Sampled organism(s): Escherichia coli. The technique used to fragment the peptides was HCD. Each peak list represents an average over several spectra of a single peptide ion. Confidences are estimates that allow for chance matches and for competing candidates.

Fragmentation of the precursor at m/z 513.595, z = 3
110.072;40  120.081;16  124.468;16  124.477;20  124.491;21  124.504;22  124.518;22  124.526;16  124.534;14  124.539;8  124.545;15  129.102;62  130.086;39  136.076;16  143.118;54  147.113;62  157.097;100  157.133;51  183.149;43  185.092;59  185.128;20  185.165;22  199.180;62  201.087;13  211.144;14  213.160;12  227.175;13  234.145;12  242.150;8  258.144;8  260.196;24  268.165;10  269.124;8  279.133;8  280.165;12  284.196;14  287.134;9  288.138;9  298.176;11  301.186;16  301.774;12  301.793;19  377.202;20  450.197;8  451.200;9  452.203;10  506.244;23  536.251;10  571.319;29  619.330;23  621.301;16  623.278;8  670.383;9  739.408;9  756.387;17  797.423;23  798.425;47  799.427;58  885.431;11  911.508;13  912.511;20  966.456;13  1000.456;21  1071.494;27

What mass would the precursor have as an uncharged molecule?
1537.763 Da, i.e. (m/z − 1.00728) × 3.

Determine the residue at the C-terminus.
Lysine, symbol K.

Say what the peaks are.
  147.113 y1 +K
  377.202 y3 +TE
  506.244 y4 +E
  619.330 y5 +I
  756.387 y6 +H
  885.431 y7 +E
  1000.456 y8 +D
  1071.494 y9 +A
  536.251 y9²⁺
  621.301 y11²⁺ +GL
  185.092 b2 +SP
  298.176 b3 +L
  129.102 y1-H2O
  130.086 y1-NH3
  258.144 y2-H2O
  280.165 b3-H2O
  157.097 a2
  242.150 int GLA
  268.165 int PLG
  284.196 int LGL
  110.072 immonium H

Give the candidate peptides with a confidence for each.
SPLGLADEHIETEK (0.99)

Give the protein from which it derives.
Quinone oxidoreductase 2 (qorB, P39315), residues 110 to 123.